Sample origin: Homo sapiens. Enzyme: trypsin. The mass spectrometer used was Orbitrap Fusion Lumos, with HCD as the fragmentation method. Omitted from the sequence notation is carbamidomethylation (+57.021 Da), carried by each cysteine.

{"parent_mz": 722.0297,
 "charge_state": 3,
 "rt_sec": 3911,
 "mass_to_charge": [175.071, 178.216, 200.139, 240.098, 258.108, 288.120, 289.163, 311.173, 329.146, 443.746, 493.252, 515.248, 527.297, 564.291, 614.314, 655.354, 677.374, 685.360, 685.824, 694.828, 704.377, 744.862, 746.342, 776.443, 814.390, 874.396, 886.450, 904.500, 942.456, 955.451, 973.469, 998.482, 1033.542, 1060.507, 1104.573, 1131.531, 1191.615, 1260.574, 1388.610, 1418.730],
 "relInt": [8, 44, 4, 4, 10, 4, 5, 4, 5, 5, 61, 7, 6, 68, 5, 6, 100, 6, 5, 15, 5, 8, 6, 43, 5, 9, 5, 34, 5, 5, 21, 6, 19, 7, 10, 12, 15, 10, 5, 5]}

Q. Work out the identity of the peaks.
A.
b_2 175.071
EQ-H2O internal 240.098
EQ internal 258.108
SAE internal 288.120
y_2 289.163
AEQ internal 329.146
y_4 493.252
y_5 564.291
y_6 677.374
b_15-H2O++ 685.824
b_15++ 694.828
b_8 746.342
y_7 776.443
b_10 874.396
y_17-NH3++ 886.450
y_8 904.500
b_11-H2O 955.451
b_11 973.469
y_9 1033.542
b_12 1060.507
y_10 1104.573
b_13 1131.531
y_11 1191.615
b_14 1260.574
y_14 1418.730

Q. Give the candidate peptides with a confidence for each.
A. SSGSGAGK[GG]GAVSAEQVIAGFNR (prob. 99%)